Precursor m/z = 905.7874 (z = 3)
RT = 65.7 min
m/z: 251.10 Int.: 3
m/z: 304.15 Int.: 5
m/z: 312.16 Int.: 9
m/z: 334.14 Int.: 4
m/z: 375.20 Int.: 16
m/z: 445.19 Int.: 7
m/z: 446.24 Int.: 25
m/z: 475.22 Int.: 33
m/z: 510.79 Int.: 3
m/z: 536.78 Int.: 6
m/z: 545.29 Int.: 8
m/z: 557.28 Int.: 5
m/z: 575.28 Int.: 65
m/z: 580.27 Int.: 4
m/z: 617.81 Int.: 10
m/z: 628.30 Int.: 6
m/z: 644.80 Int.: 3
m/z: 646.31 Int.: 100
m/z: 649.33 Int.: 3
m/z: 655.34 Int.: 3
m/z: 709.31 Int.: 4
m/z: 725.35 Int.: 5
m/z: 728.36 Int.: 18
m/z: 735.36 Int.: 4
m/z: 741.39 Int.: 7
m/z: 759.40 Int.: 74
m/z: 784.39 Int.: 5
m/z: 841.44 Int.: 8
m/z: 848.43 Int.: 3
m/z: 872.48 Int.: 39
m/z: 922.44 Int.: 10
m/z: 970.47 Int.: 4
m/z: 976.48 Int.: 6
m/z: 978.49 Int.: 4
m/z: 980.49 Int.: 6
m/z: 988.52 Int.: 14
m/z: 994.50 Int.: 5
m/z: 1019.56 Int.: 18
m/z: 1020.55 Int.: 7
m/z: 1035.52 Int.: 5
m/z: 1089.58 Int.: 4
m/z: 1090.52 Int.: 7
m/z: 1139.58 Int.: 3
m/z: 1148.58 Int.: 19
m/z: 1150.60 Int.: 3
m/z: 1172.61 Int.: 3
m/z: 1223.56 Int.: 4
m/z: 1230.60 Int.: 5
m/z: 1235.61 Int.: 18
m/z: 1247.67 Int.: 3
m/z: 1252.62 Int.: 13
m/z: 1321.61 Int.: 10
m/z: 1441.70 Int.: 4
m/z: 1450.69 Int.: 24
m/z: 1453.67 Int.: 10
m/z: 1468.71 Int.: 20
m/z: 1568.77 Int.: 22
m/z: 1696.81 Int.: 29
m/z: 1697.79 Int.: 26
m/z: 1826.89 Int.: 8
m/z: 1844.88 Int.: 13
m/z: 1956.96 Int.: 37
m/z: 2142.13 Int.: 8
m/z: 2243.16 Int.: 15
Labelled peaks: y3+ = 375.20, y4+ = 446.24, y5+ = 575.28, y6+ = 646.31, y7+ = 759.40, y8+ = 872.48, y9+ = 1019.56, y10+ = 1148.58, y11+ = 1247.67, y17++ = 994.50, b3+ = 312.16, b4+ = 475.22, b7+ = 728.36, b8+ = 841.44, b9+ = 988.52, b10+ = 1089.58, b11+ = 1252.62, b13+ = 1468.71, b15+ = 1696.81, b17+ = 1956.96, y5-H2O+ = 557.28, y6-H2O+ = 628.30, y7-H2O+ = 741.39, y18-NH3++ = 1035.52, b13-H2O+ = 1450.69, internal-YS = 251.10, internal-SEVE = 445.19
Assignment: DPVYPGVLFTYSEVEFLLAEAAER (98%)
Formula: C127H187N27O39 | Monoisotopic mass: 2714.3479 Da | Precursor mass error: -2.8 ppm | Matched intensity: 70% | Bonds covered: 16 of 23 | Protein match: RagB/SusD domain protein (Fjoh_0404, A5FMX2) | Location: 334-357 | Organism: Flavobacterium johnsoniae | Neutral mass: 2714.340 Da | Residues the ladder does not order: D1-V3, P5-V7, S12-E13, A22-R24

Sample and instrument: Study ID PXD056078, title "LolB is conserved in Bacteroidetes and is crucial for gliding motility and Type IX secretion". The sample was obtained from Flavobacterium johnsoniae. Peptides were generated by digestion with trypsin. Instrument used: timsTOF Pro.